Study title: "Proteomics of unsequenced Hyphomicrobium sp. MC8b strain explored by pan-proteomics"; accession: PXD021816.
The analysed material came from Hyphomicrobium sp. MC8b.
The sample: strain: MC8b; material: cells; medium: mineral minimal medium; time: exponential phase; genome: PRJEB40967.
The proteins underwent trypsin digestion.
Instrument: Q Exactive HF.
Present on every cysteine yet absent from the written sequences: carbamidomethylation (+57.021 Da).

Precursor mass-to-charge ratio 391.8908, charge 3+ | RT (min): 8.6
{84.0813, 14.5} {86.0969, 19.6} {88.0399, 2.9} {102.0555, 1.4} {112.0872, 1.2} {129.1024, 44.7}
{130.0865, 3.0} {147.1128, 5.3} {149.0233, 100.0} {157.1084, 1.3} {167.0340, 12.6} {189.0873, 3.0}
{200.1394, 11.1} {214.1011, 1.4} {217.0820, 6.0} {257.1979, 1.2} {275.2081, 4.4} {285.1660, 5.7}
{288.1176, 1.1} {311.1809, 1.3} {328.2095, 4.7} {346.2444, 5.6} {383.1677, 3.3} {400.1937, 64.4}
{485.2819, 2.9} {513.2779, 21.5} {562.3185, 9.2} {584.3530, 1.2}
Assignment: RQDLVSQ[+0.9840]AKK (near certain, 98%)
Mods: deamidation on Q7 | Calculated monoisotopic mass: 1172.6513 Da | Error: -0.7 ppm | Cleavages seen: 7 of 9 | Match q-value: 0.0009 | Source protein: Polyribonucleotide nucleotidyltransferase (pnp, A0A1I7NTK7) | Residues the ladder does not order: R1-Q2, S6-Q7
What each peak is:
* 84.0813 = imm(K-NH3)
* 86.0969 = imm(L/I)
* 88.0399 = imm(D)
* 112.0872 = imm(R-NH3)
* 129.1024 = y1-H2O
* 130.0865 = y1-NH3
* 147.1128 = y1
* 189.0873 = internal-SQ[+0.9840]-CO
* 200.1394 = internal-AK
* 217.0820 = internal-SQ[+0.9840]
* 257.1979 = y2-H2O
* 275.2081 = y2
* 285.1660 = b2
* 288.1176 = internal-SQ[+0.9840]A
* 346.2444 = y3
* 383.1677 = b3-NH3
* 400.1937 = b3
* 485.2819 = a4
* 513.2779 = b4
* 562.3185 = y5